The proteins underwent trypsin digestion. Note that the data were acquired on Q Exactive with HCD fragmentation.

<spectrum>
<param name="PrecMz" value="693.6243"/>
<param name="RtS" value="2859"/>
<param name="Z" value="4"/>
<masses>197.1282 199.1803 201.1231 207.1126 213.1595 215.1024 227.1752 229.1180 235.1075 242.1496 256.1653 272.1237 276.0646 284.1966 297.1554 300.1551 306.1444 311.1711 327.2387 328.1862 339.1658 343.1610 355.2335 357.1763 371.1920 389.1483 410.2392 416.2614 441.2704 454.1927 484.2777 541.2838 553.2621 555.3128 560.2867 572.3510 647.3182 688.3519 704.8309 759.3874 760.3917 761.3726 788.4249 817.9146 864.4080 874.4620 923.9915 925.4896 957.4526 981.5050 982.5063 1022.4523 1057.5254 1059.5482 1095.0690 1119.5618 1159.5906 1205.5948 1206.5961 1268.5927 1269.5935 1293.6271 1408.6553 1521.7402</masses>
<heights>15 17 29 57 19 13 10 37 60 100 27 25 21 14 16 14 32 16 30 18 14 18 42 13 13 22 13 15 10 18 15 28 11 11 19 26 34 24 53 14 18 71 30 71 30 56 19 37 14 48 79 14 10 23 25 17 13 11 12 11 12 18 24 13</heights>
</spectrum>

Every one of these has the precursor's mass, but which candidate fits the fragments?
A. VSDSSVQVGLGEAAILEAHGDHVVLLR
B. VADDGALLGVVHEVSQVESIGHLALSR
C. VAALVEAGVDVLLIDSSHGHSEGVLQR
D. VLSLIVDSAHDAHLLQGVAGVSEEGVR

Selected: C, VAALVEAGVDVLLIDSSHGHSEGVLQR. Matches among the b and y ions: 0 for A, 1 for B, 23 for C and 3 for D.

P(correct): 0.99
Fragment assignments: 199.1803: internal LL-CO, 201.1231: internal VE-CO, 213.1595: internal LV, 215.1024: internal VD, 227.1752: internal LL, 229.1180: internal VE, 242.1496: b3+, 256.1653: internal AAL, 272.1237: internal GVD, 284.1966: internal ALV, 300.1551: internal VEA, 327.2387: a4+, 328.1862: internal DVL, 343.1610: internal AGVD, 355.2335: b4+, 357.1763: internal VEAG, 371.1920: internal GVDV, 416.2614: y3+, 441.2704: internal DVLL, 560.2867: y10++, 572.3510: y5+, 647.3182: y12++, 704.8309: y13++, 761.3726: y14++, 788.4249: y7+, 817.9146: y15++, 874.4620: y16++, 923.9915: b19++, 925.4896: b10+, 981.5050: y18++, 982.5063: y9+, 1059.5482: y20++, 1095.0690: y21++, 1119.5618: y10+, 1159.5906: y22++, 1206.5961: y11+, 1293.6271: y12+, 1408.6553: y13+, 1521.7402: y14+